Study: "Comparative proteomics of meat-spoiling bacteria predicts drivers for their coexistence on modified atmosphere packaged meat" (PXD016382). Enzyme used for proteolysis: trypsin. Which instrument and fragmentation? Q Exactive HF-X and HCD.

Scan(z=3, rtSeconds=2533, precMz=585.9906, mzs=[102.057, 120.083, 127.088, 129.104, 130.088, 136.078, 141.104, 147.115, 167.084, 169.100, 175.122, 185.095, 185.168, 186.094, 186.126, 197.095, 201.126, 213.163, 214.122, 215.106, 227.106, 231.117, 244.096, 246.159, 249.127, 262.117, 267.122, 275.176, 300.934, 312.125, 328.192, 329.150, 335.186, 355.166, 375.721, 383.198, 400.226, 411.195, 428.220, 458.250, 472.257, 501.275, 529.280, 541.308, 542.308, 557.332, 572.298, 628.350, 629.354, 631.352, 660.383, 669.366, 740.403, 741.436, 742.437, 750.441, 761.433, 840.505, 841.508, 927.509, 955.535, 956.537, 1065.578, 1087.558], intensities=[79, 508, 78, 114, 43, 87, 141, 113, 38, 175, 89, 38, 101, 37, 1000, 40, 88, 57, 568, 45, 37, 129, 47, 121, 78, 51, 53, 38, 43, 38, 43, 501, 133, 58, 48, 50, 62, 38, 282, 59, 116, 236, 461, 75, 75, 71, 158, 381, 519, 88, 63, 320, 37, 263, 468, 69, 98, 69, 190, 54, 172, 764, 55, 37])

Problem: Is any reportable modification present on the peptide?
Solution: No modifications to list.

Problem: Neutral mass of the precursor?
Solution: First m/z − 1.00728, then × 3: 1754.950 Da.

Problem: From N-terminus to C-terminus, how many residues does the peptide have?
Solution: Residue count: 17.

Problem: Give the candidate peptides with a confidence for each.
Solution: KDVLGFTPSAAPAPEQK
Confidence in the match: confident

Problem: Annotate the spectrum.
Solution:
m/z 102.057: imm E
m/z 120.083: imm F
m/z 129.104: y1-H2O
m/z 130.088: y1-NH3
m/z 147.115: y1
m/z 227.106: b2-NH3
m/z 275.176: y2
m/z 328.192: DVL internal
m/z 335.186: y6++
m/z 355.166: PEQ internal
m/z 501.275: y4
m/z 628.350: b13++
m/z 660.383: b6
m/z 669.366: y6
m/z 740.403: y7
m/z 761.433: b7
m/z 927.509: b9-H2O
Looks chimeric with: NVDVIVGPEAR (2+), giving y1 175.122, b2 214.122, y2 246.159, b3 329.150, b4 428.220, y4 472.257, y5 529.280, b5 541.308, y7 741.436, y8 840.505, y9 955.535